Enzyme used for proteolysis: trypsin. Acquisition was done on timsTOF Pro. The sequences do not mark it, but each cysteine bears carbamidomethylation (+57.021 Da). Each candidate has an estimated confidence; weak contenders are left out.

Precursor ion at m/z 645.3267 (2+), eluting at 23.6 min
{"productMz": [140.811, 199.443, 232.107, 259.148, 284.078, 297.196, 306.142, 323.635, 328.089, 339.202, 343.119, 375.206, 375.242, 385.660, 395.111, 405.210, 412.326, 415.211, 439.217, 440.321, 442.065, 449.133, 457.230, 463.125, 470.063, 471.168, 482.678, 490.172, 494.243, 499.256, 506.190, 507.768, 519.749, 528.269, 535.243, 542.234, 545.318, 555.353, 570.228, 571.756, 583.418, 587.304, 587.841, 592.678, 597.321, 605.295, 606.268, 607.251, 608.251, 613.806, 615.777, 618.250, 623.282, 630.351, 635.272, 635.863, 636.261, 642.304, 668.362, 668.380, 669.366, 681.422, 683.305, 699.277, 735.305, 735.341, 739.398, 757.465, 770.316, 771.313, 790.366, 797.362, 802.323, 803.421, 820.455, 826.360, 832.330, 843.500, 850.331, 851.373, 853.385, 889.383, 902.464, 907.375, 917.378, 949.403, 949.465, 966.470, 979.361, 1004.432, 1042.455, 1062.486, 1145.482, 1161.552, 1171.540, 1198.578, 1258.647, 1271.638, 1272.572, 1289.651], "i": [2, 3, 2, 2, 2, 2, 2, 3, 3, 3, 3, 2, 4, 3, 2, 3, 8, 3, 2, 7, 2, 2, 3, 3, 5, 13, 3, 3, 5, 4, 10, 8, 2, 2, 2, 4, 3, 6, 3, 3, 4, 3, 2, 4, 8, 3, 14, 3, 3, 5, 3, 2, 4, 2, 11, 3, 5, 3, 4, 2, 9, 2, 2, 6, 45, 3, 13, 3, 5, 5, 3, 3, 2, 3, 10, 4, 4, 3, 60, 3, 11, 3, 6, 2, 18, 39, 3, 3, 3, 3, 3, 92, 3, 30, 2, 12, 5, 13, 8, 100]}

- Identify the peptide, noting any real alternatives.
  KVLVDEVCGDR (99%)

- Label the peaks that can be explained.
  412.326,a_4
440.321,b_4
457.230,int(LVDE)
490.172,y_4-NH3
555.353,b_5
606.268,y_5
735.305,y_6
832.330,y_7-H2O
850.331,y_7
949.403,y_8
1062.486,y_9
1161.552,y_10
1289.651,parent